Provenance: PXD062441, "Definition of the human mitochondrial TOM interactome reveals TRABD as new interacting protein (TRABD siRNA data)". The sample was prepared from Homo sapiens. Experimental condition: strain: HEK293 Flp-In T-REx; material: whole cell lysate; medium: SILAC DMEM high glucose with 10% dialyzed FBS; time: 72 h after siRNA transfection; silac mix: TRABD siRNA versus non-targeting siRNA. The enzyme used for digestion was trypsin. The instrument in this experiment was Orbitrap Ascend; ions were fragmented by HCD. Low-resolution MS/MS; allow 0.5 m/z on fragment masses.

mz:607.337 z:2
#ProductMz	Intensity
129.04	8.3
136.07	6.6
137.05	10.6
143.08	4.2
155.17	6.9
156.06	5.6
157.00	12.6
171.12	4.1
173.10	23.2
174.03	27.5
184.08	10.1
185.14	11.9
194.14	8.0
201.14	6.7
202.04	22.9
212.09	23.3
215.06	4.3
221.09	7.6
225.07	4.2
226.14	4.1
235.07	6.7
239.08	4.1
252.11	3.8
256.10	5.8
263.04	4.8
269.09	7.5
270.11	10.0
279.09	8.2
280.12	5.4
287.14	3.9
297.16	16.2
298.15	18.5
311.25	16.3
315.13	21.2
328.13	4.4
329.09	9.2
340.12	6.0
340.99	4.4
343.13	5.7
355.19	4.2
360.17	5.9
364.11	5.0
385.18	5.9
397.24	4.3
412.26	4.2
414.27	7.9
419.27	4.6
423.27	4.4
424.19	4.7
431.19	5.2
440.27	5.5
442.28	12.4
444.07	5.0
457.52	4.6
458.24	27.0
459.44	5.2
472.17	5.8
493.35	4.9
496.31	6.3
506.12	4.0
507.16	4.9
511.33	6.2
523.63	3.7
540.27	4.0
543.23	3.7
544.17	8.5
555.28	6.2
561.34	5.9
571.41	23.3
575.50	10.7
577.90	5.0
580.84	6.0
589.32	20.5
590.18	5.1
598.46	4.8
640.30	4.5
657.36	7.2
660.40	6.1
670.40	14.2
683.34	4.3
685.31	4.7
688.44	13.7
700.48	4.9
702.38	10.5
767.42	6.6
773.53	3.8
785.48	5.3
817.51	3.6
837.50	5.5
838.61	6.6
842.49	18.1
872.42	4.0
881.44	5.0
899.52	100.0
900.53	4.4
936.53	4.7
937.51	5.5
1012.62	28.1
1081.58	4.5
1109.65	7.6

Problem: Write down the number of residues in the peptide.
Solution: Length: 12 residues.

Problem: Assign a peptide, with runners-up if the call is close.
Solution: NSLGGDVLFVGK[Label:13C(6)15N(2)]
P(correct): 0.99
Competing matches: -

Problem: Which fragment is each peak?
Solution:
- y1-H2O+, 137.05
- y1+, 155.17
- a2+, 174.03
- b2-H2O+, 184.08
- b2-NH3+, 185.14
- y2-H2O+, 194.14
- b2+, 202.04
- y2+, 212.09
- a3+, 287.14
- b3-H2O+, 297.16
- b3-NH3+, 298.15
- y3+, 311.25
- b3+, 315.13
- b4-NH3+, 355.19
- b5-NH3+, 412.26
- y4-H2O+, 440.27
- y4+, 458.24
- b6+, 544.17
- y5+, 571.41
- y6+, 670.40
- y7-H2O+, 767.42
- y7+, 785.48
- y8+, 842.49
- y9-H2O+, 881.44
- y9+, 899.52
- y9+ isotope, 900.53
- y10+, 1012.62
- y11-H2O+, 1081.58

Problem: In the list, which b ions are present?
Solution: b2, b3 and b6.

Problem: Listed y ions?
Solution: y1, y2, y3, y4, y5, y6, y7, y8, y9 and y10.

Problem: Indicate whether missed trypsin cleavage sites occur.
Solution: No.

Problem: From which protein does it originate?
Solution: 5'-3' exoribonuclease 2 (XRN2, Q9H0D6), residues 677 to 688.